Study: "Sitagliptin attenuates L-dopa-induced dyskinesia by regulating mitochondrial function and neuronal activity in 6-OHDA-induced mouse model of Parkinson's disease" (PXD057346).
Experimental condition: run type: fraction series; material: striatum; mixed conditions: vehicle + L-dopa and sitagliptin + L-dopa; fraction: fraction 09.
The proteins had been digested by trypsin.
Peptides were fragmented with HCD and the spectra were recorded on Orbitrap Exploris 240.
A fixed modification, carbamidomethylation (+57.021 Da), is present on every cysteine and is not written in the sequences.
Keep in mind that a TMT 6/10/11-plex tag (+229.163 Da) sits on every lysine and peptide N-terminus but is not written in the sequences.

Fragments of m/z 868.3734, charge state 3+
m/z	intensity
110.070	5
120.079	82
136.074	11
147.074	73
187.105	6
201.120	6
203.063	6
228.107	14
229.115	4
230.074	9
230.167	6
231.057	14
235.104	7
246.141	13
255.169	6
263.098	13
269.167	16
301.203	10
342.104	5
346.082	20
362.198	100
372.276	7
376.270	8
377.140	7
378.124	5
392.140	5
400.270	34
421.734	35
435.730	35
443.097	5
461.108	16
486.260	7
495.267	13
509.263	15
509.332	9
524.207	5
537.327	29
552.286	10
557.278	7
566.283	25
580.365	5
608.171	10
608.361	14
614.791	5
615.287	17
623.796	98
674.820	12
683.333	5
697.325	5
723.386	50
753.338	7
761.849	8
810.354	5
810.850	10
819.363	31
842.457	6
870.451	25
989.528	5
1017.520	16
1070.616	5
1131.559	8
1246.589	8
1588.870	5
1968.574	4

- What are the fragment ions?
  362.198 = b5++ | 623.796 = b9++ | 120.079 = imm F | 147.074 = y1 | 723.386 = b5 | 435.730 = b6++ | 400.270 = b2 | 819.363 = b12++ | 537.327 = b3 | 566.283 = b8++ | 870.451 = b6 | 346.082 = int(DDD) | 615.287 = b9-NH3++ | 269.167 = b3++ | 1017.520 = b7 | 461.108 = int(DDDD) | 509.263 = b7++ | 231.057 = int(DD) | 608.361 = b4 | 263.098 = int(DF) | 246.141 = y2 | 301.203 = b1 | 810.850 = b12-NH3++ | 509.332 = a3 | 230.074 = int(ND) | 1131.559 = b8 | 1246.589 = b9 | 761.849 = b11++ | 372.276 = a2 | 753.338 = b11-NH3++ | 377.140 = int(FND) | 235.104 = int(DF-CO) | 557.278 = b8-H2O++ | 203.063 = int(DD-CO) | 842.457 = a6 | 230.167 = whole tag | 378.124 = int(FDD) | 110.070 = imm H | 989.528 = a7 | 614.791 = b9-H2O++ | 697.325 = b10++ | 810.354 = b12-H2O++ | 580.365 = a4 | 524.207 = int(DFFN) | 392.140 = int(DFE) | 229.115 = y2-NH3

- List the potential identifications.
  AVHADFFNDFEDLFDDDDVQ (confidence 99%)

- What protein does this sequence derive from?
  COP9 signalosome complex subunit 9 (Cops9, Q3U898), residues 38 to 57.

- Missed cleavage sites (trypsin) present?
  It has none.

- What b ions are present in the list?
  b1, b2, b3, b4, b5, b6, b7, b8, b9, b10, b11 and b12.